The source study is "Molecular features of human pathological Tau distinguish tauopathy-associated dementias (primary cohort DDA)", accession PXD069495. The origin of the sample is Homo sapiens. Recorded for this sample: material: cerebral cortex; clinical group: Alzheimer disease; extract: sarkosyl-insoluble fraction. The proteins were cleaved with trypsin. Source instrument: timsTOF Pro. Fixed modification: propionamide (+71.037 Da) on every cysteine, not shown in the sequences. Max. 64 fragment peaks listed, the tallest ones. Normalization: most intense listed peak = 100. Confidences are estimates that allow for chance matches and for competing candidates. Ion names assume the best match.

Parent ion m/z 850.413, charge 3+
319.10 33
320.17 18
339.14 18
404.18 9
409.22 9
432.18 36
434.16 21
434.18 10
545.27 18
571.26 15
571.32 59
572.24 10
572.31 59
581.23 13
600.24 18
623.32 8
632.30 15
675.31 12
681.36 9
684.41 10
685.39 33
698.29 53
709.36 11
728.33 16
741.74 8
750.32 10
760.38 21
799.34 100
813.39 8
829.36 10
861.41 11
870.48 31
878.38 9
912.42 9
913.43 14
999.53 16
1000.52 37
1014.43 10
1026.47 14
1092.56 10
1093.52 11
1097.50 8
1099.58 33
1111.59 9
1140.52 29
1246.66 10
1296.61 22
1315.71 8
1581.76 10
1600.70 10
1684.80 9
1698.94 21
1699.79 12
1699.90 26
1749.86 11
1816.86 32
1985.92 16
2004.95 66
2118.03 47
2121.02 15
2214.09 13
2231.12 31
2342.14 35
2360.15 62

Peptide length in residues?
21 residues in total.

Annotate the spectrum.
ion	m/z
y3 +SFR	409.22
y5 +CD	698.29
y6 +T	799.34
y7 +I	912.42
y8 +N	1026.47
y9 +N	1140.52
y15	1816.86
y17 +ST	2004.95
y18 +L	2118.03
y19 +L	2231.12
y20 +E	2360.15
b2 +[Acetyl]-M[Oxidation]E	319.10
b3 +L	432.18
b4 +L	545.27
b5 +S	632.30
b11	1296.61
y19-NH3	2214.09
y20-H2O	2342.14
a3	404.18

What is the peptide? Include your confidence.
* [Acetyl]-M[Oxidation]ELLSTPHSIEINNITCDSFR - 99%

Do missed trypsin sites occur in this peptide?
The peptide contains none.

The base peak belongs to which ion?
The peak at m/z 799.34 is y6: the last 6 residues (TCDSFR), charge 1+.

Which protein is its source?
Phytanoyl-CoA hydroxylase-interacting protein (PHYHIP, Q92561), residues 1 to 21.

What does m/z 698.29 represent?
m/z 698.29 corresponds to y5, i.e. the last 5 residues (CDSFR), charge 1+.